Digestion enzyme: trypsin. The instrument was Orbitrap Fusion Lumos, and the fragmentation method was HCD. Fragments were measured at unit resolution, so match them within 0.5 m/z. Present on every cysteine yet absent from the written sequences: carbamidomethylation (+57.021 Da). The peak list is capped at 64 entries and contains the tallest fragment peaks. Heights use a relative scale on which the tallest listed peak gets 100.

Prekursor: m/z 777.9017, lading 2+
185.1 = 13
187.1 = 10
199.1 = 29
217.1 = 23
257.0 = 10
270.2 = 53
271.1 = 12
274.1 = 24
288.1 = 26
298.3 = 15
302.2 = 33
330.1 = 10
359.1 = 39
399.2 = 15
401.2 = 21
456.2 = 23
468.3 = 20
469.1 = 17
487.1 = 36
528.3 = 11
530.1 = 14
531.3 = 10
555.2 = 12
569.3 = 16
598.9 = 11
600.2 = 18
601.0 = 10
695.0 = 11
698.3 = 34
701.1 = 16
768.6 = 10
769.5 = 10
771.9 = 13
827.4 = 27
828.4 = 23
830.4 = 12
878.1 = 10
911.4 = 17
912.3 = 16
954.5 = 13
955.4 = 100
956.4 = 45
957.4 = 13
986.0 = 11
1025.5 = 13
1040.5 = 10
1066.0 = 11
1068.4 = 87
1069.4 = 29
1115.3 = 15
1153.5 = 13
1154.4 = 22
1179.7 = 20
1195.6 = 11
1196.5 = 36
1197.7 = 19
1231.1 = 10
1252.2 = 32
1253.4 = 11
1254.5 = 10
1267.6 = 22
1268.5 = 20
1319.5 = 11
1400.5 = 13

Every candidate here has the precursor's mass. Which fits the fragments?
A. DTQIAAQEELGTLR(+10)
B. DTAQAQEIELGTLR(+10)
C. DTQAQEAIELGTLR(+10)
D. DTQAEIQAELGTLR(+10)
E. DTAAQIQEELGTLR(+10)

Result: E, DTAAQIQEELGTLR(+10).

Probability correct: 0.99
Matched peaks: 185.1 -> y1; 199.1 -> b2-H2O; 217.1 -> b2; 270.2 -> b3-H2O; 288.1 -> b3; 298.3 -> y2; 359.1 -> b4; 399.2 -> y3; 456.2 -> y4; 487.1 -> b5; 569.3 -> y5; 598.9 -> y10++; 600.2 -> b6; 698.3 -> y6; 827.4 -> y7; 955.4 -> y8; 956.4 -> y8 isotope; 1068.4 -> y9; 1069.4 -> y9 isotope; 1196.5 -> y10; 1197.7 -> y10 isotope; 1267.6 -> y11; 1268.5 -> y11 isotope